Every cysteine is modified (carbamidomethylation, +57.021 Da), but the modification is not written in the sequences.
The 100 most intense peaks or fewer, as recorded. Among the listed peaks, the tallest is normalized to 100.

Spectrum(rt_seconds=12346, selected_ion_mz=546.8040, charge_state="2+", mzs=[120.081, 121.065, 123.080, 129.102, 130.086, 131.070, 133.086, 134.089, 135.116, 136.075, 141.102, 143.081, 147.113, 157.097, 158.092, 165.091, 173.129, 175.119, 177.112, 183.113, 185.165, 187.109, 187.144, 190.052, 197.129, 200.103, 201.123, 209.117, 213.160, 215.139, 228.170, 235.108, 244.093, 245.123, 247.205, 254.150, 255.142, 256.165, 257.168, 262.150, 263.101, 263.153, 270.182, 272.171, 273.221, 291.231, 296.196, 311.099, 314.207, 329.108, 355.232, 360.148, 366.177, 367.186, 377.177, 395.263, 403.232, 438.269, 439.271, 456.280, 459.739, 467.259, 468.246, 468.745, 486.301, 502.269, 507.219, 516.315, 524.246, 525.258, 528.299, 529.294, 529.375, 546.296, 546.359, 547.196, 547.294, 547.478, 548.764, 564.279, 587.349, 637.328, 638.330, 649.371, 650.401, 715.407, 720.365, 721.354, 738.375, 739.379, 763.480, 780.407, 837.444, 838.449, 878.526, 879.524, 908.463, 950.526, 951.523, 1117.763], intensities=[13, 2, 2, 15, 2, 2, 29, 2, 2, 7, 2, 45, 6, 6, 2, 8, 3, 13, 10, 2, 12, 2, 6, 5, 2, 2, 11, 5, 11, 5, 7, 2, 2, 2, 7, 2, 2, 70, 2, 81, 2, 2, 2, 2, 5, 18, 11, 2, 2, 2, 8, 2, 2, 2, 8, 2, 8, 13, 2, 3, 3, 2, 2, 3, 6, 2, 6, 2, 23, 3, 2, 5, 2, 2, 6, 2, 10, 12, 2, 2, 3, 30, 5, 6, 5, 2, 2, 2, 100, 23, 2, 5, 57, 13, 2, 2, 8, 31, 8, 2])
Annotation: 120.081: imm(F) | 143.081: b1 | 158.092: y1-NH3 | 173.129: int VT-CO | 175.119: y1 | 183.113: int VT-H2O | 185.165: int LV-CO | 187.144: int TL-CO | 197.129: int TL-H2O | 201.123: int VT | 213.160: int LV | 215.139: int TL | 228.170: a2 | 235.108: int FD-CO | 245.123: y2-NH3 | 256.165: b2 | 257.168: b2 M+1 | 262.150: y2 | 263.101: int FD | 263.153: y2 M+1 | 296.196: int LVT-H2O | 314.207: int LVT | 355.232: b3 | 360.148: y3-NH3 | 377.177: y3 | 438.269: b4-H2O | 439.271: b4-H2O M+1 | 456.280: b4 | 467.259: y8-NH3++ | 507.219: y4-NH3 | 524.246: y4 | 637.328: y5 | 638.330: y5 M+1 | 720.365: y6-H2O | 721.354: y6-NH3 | 738.375: y6 | 739.379: y6 M+1 | 837.444: y7 | 838.449: y7 M+1 | 950.526: y8 | 951.523: y8 M+1
Putative peptide: (+43.01)-VLVTLFDSR (prob. 0.99)
Modifications: carbamylation on the N-terminus
Formula: C49H81N13O15
Theoretical neutral mass: 1091.5975 Da
Precursor error: -3.7 ppm
Matched intensity: 71%
Bond coverage: 8 of 8
Source protein: Neurofibromin (NF1, P21359)
Residues: 1242-1250
Organism: Homo sapiens
Measured neutral mass: 1091.593 Da

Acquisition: The sample was sourced from Homo sapiens. Recorded for this sample: run type: fraction series; strain: HEK293; material: cells; dose: 250 µg peptide; fraction: 01. The protein sample was treated with trypsin for digestion. Fragmentation mode: HCD.